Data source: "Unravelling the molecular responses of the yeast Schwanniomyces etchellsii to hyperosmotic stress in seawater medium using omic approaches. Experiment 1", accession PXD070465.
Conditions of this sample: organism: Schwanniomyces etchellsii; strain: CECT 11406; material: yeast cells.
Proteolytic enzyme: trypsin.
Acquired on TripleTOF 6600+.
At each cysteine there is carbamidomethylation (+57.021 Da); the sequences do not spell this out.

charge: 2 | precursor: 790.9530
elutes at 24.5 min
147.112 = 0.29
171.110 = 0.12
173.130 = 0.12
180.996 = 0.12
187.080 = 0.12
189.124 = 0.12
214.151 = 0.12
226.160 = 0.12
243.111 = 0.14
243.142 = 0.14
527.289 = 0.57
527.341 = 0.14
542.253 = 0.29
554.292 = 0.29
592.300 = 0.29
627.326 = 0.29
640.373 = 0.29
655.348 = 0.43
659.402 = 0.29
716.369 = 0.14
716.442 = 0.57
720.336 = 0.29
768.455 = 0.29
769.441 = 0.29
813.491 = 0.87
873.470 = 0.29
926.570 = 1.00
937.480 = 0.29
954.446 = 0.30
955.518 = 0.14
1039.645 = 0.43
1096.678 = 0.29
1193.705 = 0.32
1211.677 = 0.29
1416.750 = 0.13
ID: AAVQDGILPGGGTALIK - 0.99
PTMs: none
Molecular formula: C70H121N19O22
Monoisotopic mass: 1579.8934 Da
Explained intensity: 50%
Bond coverage: 8 of 16
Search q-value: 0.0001
Ions assigned:
147.112 = 0.29 [y1]
171.110 = 0.12 [?]
173.130 = 0.12 [?]
180.996 = 0.12 [?]
187.080 = 0.12 [?]
189.124 = 0.12 [?]
214.151 = 0.12 [?]
226.160 = 0.12 [?]
243.111 = 0.14 [?]
243.142 = 0.14 [?]
527.289 = 0.57 [?]
527.341 = 0.14 [?]
542.253 = 0.29 [b6]
554.292 = 0.29 [?]
592.300 = 0.29 [?]
627.326 = 0.29 [?]
640.373 = 0.29 [?]
655.348 = 0.43 [b7]
659.402 = 0.29 [y7]
716.369 = 0.14 [?]
716.442 = 0.57 [y8]
720.336 = 0.29 [?]
768.455 = 0.29 [?]
769.441 = 0.29 [?]
813.491 = 0.87 [y9]
873.470 = 0.29 [?]
926.570 = 1.00 [y10]
937.480 = 0.29 [?]
954.446 = 0.30 [?]
955.518 = 0.14 [?]
1039.645 = 0.43 [y11]
1096.678 = 0.29 [y12]
1193.705 = 0.32 [y13-H2O]
1211.677 = 0.29 [y13]
1416.750 = 0.13 [?]